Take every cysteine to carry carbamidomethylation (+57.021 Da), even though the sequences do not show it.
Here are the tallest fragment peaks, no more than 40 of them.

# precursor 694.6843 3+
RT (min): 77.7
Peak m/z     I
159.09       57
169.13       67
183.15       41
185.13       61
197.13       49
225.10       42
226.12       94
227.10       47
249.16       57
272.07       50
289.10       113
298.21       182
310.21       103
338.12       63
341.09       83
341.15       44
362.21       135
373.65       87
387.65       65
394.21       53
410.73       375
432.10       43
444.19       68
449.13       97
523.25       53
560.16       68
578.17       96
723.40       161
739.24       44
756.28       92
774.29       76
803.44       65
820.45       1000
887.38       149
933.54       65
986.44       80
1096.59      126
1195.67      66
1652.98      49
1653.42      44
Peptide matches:
1) ECCQPVLVYIPPQAELR(+10.01) 0.99
Chemical formula: C85[13C]6H146N20[15N]4O27S2; Mass error: -0.1 ppm; Matched intensity: 82%; Cleavages seen: 9 of 16; Protein: Acetyl-CoA carboxylase 1 (ACACA, Q13085); Location: 2073-2089; Organism: Homo sapiens; Stretches of unproven order: E1-Q4, P5-V6, P12-E15
Fragment ions:
- y(1), 185.13
- y(2), 298.21
- y(6), 723.40
- y(6)^2, 362.21
- y(7), 820.45
- y(7)^2, 410.73
- y(8), 933.54
- y(9), 1096.59
- y(10), 1195.67
- b(4), 578.17
- b(6), 774.29
- b(7), 887.38
- b(8), 986.44
- y(7)-NH3, 803.44
- b(2)-H2O, 272.07
- b(3)-H2O, 432.10
- b(4)-H2O, 560.16
- b(6)-H2O, 756.28
- int PV-CO, 169.13
- int PV, 197.13
- int QP, 226.12
- int CQ, 289.10
- int PVL, 310.21
- int PPQA, 394.21
- int CCQ, 449.13
- int PPQAE, 523.25

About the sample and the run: Species of origin: Homo sapiens. Recorded for this sample: strain: HEK293; material: cells; extract: streptavidin pulldown; silac mix: light naive cells vs heavy SBP-tagged eIF4A1-expressing cells. Enzyme used for proteolysis: trypsin. The instrument in this experiment was Q Exactive.